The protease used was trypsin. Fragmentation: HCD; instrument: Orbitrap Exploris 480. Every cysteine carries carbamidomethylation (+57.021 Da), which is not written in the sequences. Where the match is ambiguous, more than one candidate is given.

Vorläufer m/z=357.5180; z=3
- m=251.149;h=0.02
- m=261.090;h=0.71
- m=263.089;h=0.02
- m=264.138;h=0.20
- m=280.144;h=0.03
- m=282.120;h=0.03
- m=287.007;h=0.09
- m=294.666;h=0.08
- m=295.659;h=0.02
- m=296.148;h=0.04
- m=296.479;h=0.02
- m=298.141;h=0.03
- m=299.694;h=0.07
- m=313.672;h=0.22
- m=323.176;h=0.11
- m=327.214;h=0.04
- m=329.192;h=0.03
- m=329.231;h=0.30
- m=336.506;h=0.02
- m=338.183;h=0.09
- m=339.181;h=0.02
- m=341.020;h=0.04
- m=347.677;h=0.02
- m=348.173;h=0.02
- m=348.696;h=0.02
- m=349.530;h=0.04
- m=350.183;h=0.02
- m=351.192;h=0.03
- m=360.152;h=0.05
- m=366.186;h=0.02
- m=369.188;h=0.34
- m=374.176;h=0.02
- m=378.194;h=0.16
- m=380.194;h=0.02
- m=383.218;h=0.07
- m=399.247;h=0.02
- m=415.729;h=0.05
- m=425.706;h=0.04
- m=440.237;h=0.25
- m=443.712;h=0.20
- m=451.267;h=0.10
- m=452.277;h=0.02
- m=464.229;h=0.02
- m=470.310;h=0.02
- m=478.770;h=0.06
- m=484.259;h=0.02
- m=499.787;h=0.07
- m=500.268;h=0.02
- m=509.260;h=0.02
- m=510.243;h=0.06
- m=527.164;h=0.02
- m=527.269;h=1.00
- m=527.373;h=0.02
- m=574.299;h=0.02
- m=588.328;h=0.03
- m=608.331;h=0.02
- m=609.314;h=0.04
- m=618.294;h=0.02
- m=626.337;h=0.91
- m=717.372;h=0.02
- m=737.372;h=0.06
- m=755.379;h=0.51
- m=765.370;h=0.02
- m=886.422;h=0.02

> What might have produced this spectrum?
ALMEVSGHAR, 99%

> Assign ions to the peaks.
y_3 +HAR at 383.218, y_4 +G at 440.237, y_5 +S at 527.269, y_5++ at 264.138, y_6 +V at 626.337, y_6++ at 313.672, y_7 +E at 755.379, y_7++ at 378.194, y_8 +M at 886.422, y_8++ at 443.712, y_3-NH3 at 366.186, y_5-H2O at 509.260, y_5-NH3 at 510.243, y_6-H2O at 608.331, y_6-NH3 at 609.314, y_7-H2O at 737.372, y_7-H2O++ at 369.188, int. ME at 261.090, int. SGH at 282.120, int. LME at 374.176

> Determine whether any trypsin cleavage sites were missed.
No missed sites.